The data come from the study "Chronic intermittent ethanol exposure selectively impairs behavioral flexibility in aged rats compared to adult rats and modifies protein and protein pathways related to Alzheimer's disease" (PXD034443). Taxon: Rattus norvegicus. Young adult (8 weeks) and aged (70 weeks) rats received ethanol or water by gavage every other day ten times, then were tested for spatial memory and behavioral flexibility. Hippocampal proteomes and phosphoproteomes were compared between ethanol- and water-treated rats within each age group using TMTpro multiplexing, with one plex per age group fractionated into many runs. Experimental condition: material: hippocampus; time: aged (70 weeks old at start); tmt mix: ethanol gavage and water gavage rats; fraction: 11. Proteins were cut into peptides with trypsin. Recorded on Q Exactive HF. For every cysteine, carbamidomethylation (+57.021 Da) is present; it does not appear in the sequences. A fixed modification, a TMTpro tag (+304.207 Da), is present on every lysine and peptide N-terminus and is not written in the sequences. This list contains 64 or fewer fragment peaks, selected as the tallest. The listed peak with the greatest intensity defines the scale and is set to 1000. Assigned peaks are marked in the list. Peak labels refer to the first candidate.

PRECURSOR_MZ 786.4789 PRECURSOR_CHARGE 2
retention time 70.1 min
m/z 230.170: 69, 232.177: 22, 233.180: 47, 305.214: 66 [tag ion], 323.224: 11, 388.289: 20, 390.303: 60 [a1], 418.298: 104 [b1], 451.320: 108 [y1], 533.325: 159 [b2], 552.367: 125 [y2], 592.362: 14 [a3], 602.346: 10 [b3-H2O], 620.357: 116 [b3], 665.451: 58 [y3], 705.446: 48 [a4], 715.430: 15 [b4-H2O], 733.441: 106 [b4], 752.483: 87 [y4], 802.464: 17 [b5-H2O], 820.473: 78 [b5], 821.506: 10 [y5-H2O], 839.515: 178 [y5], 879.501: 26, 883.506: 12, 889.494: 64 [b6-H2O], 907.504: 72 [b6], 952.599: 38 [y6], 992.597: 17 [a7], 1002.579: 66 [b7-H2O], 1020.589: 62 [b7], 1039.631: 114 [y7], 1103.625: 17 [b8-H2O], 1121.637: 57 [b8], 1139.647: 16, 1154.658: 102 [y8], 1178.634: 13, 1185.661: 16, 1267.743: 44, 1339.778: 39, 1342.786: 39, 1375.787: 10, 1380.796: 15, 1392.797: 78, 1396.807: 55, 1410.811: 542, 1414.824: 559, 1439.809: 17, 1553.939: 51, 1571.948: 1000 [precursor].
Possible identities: {"IDSISSLTK": "99%"}
PTMs: only the fixed ones | Elemental formula: C57[13C]14H124N12[15N]4O22 | Calculated mass: 1570.9427 Da | Mass error: +0.3 ppm | Matched intensity: 64% | Bond coverage: 8 of 8 | Protein: Reticulon-3 (Rtn3, Q6RJR6) | Position in protein: 726-734 | Species: Rattus norvegicus